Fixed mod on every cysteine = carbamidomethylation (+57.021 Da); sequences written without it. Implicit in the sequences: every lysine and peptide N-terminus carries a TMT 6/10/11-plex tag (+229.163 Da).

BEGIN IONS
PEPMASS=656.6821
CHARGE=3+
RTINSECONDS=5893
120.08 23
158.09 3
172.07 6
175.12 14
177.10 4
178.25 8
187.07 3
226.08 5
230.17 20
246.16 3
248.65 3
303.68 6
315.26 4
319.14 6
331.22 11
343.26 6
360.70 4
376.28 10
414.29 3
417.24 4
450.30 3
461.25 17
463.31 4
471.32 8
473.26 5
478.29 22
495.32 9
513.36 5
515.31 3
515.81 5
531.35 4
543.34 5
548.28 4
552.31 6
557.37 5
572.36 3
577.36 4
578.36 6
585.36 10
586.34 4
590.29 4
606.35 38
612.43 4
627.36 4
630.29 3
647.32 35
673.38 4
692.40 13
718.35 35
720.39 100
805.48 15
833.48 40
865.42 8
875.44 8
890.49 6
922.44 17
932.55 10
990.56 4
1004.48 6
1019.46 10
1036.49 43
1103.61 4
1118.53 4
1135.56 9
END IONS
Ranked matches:
#1 TFQNLVNGFAGESQAR (confident)
Formula: C83[13C]4H135N24[15N]O27
Precursor mass error: +9.2 ppm
Bonds covered: 14 of 15
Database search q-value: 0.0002
Protein: Rubrerythrin (Dhaf_0382, B8G1S6)
Protein positions: 8-23
Organism: Desulfitobacterium hafniense
Neutral mass: 1967.024 Da
Fragment assignments: imm F (120.08), y1-NH3 (158.09), internal NG (172.07), y1 (175.12), internal GE (187.07), tag ion (230.17), y2 (246.16), internal NGF (319.14), b1 (331.22), a2 (450.30), y4 (461.25), b2 (478.29), a3 (578.36), y5 (590.29), b3 (606.35), y6-NH3 (630.29), y6 (647.32), a4 (692.40), y7 (718.35), b4 (720.39), a5 (805.48), b5 (833.48), y8 (865.42), y9 (922.44), b6 (932.55), y10-NH3 (1019.46), y10 (1036.49), b8 (1103.61), y11-NH3 (1118.53), y11 (1135.56)

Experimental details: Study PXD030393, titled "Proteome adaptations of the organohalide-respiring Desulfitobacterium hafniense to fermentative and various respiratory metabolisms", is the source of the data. The sample analysed here came from Desulfitobacterium hafniense DCB-2. Experimental condition: strain: DCB-2; material: cells; extract: OFF-Gel peptide fraction; fraction: 02. Protein cleavage by trypsin. Instrument: Orbitrap Fusion Lumos (fragmentation by HCD).